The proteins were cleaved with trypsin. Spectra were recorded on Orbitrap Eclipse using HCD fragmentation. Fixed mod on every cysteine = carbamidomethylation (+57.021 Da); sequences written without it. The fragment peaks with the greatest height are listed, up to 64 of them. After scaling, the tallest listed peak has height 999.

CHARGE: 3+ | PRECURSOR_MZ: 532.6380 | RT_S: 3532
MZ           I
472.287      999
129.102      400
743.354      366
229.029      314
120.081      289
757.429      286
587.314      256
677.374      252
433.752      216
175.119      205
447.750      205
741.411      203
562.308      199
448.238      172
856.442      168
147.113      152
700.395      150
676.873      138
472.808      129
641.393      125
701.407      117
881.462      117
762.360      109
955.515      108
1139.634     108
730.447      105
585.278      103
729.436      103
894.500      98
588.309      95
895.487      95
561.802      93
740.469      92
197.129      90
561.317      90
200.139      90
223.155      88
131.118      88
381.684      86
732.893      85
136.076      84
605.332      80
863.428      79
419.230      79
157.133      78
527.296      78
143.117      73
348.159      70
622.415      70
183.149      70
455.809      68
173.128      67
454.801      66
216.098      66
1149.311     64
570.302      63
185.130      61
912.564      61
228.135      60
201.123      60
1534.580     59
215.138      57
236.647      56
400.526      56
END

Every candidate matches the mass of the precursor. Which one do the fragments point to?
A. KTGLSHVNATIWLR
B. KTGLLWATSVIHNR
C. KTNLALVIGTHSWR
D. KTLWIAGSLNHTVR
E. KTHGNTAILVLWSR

Option: C; peptide: KTNLALVIGTHSWR.

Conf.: near certain, 99%
Ion assignments: {"175.12": "y1", "448.24": "y3", "585.28": "y4", "743.35": "y6", "856.44": "y7", "955.52": "y8", "1139.63": "y10", "641.39": "b6", "740.47": "b7", "561.32": "y10-H2O++", "561.80": "y10-NH3++"}